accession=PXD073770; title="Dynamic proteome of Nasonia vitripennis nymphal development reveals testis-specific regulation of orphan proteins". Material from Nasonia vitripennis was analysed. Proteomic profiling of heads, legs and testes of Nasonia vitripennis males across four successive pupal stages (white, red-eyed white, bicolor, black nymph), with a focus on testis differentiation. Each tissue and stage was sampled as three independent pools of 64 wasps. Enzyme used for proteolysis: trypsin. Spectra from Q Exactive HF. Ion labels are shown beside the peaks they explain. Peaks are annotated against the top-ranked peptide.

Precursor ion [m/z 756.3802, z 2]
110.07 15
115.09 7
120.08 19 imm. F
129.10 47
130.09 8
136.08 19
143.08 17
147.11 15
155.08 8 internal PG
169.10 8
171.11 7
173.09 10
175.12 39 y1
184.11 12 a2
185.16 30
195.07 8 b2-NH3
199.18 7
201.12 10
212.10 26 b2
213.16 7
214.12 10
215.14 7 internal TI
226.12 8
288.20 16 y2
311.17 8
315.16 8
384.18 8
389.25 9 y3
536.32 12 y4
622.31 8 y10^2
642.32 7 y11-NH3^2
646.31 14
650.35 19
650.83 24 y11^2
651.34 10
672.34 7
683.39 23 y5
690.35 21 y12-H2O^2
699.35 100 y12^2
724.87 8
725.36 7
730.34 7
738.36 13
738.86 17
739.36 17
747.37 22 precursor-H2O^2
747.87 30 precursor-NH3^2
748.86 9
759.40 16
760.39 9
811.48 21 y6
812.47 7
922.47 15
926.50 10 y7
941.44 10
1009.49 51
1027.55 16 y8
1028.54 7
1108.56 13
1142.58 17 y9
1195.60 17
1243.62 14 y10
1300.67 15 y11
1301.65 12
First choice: NPGTDTDKFFTIR 0.99
PTMs: none
Elemental formula: C67H102N18O22
Precursor neutral mass: 1510.746 Da
Probable co-eluting peptide: AAATSVSYLNDEIR, 2+, precursor 755.39. Ions: 143.08 is b2; 214.12 is b3; 315.16 is b4; 646.31 is y5; 759.40 is y6; 922.47 is y7; 1009.49 is y8; 1108.56 is y9; 1195.60 is y10